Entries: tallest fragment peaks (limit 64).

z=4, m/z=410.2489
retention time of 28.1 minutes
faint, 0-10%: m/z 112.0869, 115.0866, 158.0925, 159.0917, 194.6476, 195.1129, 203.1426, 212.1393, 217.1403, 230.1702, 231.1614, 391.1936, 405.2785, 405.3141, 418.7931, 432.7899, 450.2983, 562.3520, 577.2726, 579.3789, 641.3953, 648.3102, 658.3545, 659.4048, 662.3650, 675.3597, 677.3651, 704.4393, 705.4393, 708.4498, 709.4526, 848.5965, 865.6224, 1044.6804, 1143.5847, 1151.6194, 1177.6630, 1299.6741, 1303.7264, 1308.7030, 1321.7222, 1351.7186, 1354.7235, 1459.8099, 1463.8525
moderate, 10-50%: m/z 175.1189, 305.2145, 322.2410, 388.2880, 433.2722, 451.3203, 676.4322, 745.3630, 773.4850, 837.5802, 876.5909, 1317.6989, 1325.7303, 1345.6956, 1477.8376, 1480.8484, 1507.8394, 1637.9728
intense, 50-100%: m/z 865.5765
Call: (tmtpro)-RK(tmtpro)PAWTDR (very likely, 90%)
Molecular formula: C61[13C]14H122N18[15N]4O18
Error: +0.4 ppm
Explained intensity: 26%
Backbone bonds with an ion: 6 of 7
Observed mass: 1636.966 Da
Fragment ions: 1637.9728 [prec] | 305.2145 [tag ion] | 175.1189 [y1] | 745.3630 [y6] | 876.5909 [b2-NH3] | 577.2726 [y4] | 648.3102 [y5] | 865.6224 [a2] | 159.0917 [immonium W] | 391.1936 [y3] | 1463.8525 [b7] | 1044.6804 [b4-NH3] | 231.1614 [b1^2] | 112.0869 [immonium R-NH3] | 1177.6630 [y7] | 158.0925 [y1-NH3]

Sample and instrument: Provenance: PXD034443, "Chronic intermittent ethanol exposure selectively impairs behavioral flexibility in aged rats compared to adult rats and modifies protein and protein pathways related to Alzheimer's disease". Material from Rattus norvegicus was analysed. The proteins had been digested by trypsin. The instrument was Q Exactive HF.